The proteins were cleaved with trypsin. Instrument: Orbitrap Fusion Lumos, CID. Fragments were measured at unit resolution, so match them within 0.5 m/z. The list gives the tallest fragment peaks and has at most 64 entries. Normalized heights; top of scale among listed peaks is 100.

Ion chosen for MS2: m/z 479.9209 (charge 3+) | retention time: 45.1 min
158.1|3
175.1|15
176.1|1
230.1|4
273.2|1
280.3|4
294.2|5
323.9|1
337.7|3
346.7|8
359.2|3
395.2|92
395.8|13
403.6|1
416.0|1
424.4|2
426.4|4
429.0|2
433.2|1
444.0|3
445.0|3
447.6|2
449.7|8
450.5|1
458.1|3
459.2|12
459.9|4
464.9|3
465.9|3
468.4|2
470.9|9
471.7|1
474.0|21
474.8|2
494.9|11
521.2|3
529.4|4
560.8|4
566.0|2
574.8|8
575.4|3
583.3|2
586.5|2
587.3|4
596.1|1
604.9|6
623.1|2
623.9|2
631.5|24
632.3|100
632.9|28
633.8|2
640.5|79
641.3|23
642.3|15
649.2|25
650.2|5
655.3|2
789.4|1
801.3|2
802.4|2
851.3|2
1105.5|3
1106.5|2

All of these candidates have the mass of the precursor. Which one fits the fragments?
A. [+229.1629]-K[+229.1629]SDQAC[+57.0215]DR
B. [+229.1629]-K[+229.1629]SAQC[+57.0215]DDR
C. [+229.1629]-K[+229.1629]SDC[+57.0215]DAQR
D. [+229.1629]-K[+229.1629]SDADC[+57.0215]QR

Answer: A
b and y ion matches: 15 for A, 9 for B, 11 for C and 10 for D.

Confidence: 99%
What each peak is:
632.3	b7^2
395.2	b3^2
649.2	y5
474.0	precursor-H2O^3
175.1	y1
459.2	b4^2
494.9	b5^2
574.8	b6^2
650.2	y5 M+1
294.2	b1^2
587.3	b1
426.4	y7^2
337.7	b2^2
521.2	y4
158.1	y1-NH3
851.3	y7